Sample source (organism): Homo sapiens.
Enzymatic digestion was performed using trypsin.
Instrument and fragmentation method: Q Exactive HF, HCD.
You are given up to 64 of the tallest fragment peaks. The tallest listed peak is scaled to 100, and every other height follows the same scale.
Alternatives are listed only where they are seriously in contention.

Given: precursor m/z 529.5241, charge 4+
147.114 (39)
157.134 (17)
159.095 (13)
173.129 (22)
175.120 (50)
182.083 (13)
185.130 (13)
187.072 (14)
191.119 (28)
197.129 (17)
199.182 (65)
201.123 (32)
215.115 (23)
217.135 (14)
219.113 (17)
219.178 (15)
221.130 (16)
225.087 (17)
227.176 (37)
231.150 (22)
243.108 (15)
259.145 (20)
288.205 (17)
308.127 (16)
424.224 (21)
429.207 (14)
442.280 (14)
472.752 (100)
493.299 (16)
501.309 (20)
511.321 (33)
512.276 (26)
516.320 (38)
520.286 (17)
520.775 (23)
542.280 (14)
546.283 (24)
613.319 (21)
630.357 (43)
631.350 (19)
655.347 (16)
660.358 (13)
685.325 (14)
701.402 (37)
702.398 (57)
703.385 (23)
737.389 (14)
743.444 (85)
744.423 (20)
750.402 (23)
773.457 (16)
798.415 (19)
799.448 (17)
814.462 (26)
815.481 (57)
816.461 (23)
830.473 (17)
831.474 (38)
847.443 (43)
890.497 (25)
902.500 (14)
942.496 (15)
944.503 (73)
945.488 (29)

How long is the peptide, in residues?
The peptide is 18 residues long.

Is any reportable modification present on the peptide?
No, none to report.

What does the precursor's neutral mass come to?
First m/z − 1.00728, then × 4: 2114.067 Da.

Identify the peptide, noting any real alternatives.
1. LLADEYTFAFPPHHDTIK - almost certain, 99%

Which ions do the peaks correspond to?
472.752 → y8^2+
944.503 → y8
199.182 → a2
847.443 → y7
147.114 → y1
227.176 → b2
546.283 → y9^2+
750.402 → y6
613.319 → y5
424.224 → y7^2+
655.347 → y11^2+
542.280 → b5

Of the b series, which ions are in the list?
b2 and b5.